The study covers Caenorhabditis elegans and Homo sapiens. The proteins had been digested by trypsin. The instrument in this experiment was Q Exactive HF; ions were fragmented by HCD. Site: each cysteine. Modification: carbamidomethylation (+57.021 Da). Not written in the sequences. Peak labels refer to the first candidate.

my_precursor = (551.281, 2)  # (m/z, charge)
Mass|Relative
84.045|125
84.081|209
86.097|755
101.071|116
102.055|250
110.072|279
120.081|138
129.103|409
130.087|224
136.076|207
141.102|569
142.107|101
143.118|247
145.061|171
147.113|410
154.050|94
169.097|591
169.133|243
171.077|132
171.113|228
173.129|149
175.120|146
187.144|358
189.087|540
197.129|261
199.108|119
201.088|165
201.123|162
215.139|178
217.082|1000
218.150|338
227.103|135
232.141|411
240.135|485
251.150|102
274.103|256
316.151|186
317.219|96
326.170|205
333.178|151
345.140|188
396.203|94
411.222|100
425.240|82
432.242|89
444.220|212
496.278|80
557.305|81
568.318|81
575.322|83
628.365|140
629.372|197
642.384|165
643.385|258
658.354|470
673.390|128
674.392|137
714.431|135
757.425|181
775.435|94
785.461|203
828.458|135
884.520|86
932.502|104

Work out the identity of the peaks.
84.045 [imm E-H2O] | 86.097 [imm L/I] | 102.055 [imm E] | 145.061 [b2] | 175.120 [y1] | 232.141 [y2] | 274.103 [b3] | 326.170 [int LPD] | 345.140 [b4] | 444.220 [y4] | 557.305 [y5] | 757.425 [y7] | 828.458 [y8]

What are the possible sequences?
SGEAVTLPDGR, almost certain, 99%

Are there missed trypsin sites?
None present.

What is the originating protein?
Zinc phosphodiesterase ELAC protein 2 homolog (hoe-1, O44476, Caenorhabditis elegans), residues 287 to 297.

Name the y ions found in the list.
y1, y2, y4, y5, y7 and y8.